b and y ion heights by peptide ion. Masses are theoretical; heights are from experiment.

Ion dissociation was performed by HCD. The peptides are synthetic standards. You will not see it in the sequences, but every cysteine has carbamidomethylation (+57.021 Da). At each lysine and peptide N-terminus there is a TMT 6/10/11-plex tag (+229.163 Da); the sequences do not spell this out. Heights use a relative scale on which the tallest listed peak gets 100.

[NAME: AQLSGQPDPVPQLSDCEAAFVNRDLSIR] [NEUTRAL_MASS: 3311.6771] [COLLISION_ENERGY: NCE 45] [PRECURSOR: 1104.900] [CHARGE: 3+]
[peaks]
429.2659|100.0 "b2"
814.4620|57.0 "b6"
301.2073|56.0 "b1"
488.3191|49.0 "y4"
542.3500|44.0 "b3"
175.1190|43.0 "y1"
629.3820|42.0 "b4"
686.4034|32.0 "b5"
1026.5417|29.0 "b8"
603.3461|13.0 "y5"
775.8908|12.0 "y13(2+)"
375.2350|7.0 "y3"
288.2030|6.0 "y2"
631.3542|6.0 "y11(2+)"
1046.0181|6.0 "y18(2+)"
1144.0786|3.0 "y20(2+)"
560.3171|1.0 "y9(2+)"
911.5148|1.0 "b7"
1123.5945|1.0 "b9"
1222.6630|1.0 "b10"
1261.7012|1.0 "y11"
$$$$

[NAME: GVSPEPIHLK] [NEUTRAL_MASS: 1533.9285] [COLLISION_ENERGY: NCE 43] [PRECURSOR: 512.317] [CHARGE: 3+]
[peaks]
489.3598|100.0 "y2"
699.3875|96.0 "b5"
473.2921|95.0 "b3"
376.2757|89.0 "y1"
626.4187|41.0 "y3"
313.7130|37.0 "y3(2+)"
386.2601|34.0 "b2"
287.1917|12.0 "b1"
909.5243|11.0 "b7"
796.4402|9.0 "b6"
739.5027|6.0 "y4"
836.5555|5.0 "y5"
418.7814|2.0 "y5(2+)"
370.2550|1.0 "y4(2+)"
523.7952|1.0 "b8(2+)"
570.3448|1.0 "b4"
$$$$

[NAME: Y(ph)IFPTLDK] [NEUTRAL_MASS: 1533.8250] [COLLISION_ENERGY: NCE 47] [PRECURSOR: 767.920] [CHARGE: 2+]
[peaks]
473.1999|100.0 "b1"
376.2757|53.0 "y1"
586.2839|25.0 "b2"
733.3524|13.0 "b3"
491.3027|12.0 "y2"
802.4872|12.0 "y5"
604.3867|8.0 "y3"
949.5556|3.0 "y6"
$$$$

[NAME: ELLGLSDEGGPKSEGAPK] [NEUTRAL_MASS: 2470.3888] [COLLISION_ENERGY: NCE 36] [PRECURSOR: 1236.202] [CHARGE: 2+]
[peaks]
473.3285|100.0 "y2"
472.2969|49.0 "b2"
359.2128|42.0 "b1"
957.5454|42.0 "b7"
585.3809|38.0 "b3"
642.4024|38.0 "b4"
757.9326|30.0 "y11(2+)"
601.3871|29.0 "y4"
755.4865|25.0 "b5"
1000.5569|21.0 "y16(2+)"
1000.0410|19.0 "b16(2+)"
817.4617|18.0 "y6"
1086.5880|17.0 "b8"
1514.8579|17.0 "y11"
1385.8153|16.0 "y10"
1057.0989|15.0 "y17(2+)"
693.4113|13.0 "y10(2+)"
944.0148|13.0 "y15(2+)"
1271.7723|13.0 "y8"
842.5185|11.0 "b6"
964.5225|11.0 "b15(2+)"
1200.6310|11.0 "b10"
376.2757|10.0 "y1"
730.4297|10.0 "y5"
544.3656|9.0 "y3"
1143.6095|9.0 "b9"
1328.7938|9.0 "y9"
1716.9169|9.0 "y13"
858.9620|8.0 "y13(2+)"
936.0118|8.0 "b14(2+)"
664.9006|7.0 "y9(2+)"
1629.8848|6.0 "y12"
1887.0223|6.0 "y15"
827.9744|5.0 "b12(2+)"
815.4460|4.0 "y12(2+)"
1048.5674|4.0 "b17(2+)"
1654.9417|4.0 "b12"
1871.0162|4.0 "b14"
1999.0748|4.0 "b16"
871.4905|3.0 "b13(2+)"
915.5041|3.0 "y14(2+)"
1174.7196|3.0 "y7"
1928.0377|2.0 "b15"
1741.9736|1.0 "b13"
1830.0009|1.0 "y14"
$$$$

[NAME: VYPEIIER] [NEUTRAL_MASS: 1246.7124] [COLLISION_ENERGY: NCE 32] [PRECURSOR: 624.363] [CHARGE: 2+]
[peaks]
175.1190|100.0 "y1"
718.3973|79.0 "b4"
831.4814|75.0 "b5"
919.4883|75.0 "y7"
756.4250|59.0 "y6"
329.2386|58.0 "b1"
492.3019|53.0 "b2"
1073.6080|40.0 "b7"
530.3297|37.0 "y4"
944.5654|28.0 "b6"
417.2456|6.0 "y3"
659.3723|5.0 "y5"
304.1616|4.0 "y2"
378.7162|2.0 "y6(2+)"
460.2478|2.0 "y7(2+)"
$$$$

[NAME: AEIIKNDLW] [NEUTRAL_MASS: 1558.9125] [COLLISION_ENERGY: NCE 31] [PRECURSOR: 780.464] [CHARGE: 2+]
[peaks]
621.8765|100.0 "b7(2+)"
678.4186|26.0 "b8(2+)"
430.2499|10.0 "b2"
543.3340|8.0 "b3"
656.4180|8.0 "b4"
904.5090|8.0 "y5"
1017.5930|7.0 "y6"
507.3416|6.0 "b5(2+)"
1130.6771|6.0 "y7"
1259.7197|6.0 "y8"
301.2073|5.0 "b1"
564.3631|4.0 "b6(2+)"
1242.7458|1.0 "b7"
$$$$

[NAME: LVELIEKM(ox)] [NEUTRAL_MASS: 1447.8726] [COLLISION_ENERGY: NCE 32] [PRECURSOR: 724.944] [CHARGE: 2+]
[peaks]
642.4206|100.0 "b7(2+)"
343.2543|64.0 "b1"
684.4493|56.0 "b4"
571.3653|52.0 "b3"
442.3227|44.0 "b2"
797.5334|38.0 "b5"
926.5760|36.0 "b6"
1106.6328|27.0 "y7"
1007.5645|21.0 "y6"
652.3537|20.0 "y3"
523.3112|17.0 "y2"
765.4378|17.0 "y4"
878.5219|16.0 "y5"
166.0532|3.0 "y1"
$$$$